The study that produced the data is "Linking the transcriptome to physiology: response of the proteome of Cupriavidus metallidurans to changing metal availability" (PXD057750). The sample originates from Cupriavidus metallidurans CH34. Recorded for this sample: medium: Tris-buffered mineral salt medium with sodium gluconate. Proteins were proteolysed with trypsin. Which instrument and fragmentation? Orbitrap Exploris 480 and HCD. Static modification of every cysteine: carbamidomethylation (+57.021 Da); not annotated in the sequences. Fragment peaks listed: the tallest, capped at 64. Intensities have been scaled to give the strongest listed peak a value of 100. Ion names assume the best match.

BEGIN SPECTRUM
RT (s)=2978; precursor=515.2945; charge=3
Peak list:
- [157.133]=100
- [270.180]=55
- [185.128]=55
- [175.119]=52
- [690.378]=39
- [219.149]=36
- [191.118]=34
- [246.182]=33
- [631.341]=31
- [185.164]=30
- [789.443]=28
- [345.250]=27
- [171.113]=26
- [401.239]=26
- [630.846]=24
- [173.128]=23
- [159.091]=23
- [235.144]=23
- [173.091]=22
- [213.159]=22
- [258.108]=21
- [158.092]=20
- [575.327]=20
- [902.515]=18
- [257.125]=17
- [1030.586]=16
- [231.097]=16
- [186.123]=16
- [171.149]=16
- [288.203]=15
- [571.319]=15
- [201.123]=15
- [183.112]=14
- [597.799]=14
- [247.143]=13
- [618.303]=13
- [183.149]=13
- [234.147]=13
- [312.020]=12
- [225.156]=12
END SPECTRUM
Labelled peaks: y7 = 690.38; y8 = 789.44; y11 = 1030.59; y13++ = 630.85; b2 = 185.13; a2 = 157.13; EGA internal = 258.11; LVG internal = 270.18
Matches: {"ALVTEGALVGKGEATK": "high, 90%"}
Calculated mass: 1542.8617 Da; Precursor mass error: -0.0 ppm; Bonds covered: 5 of 15; Protein's organism: Cupriavidus metallidurans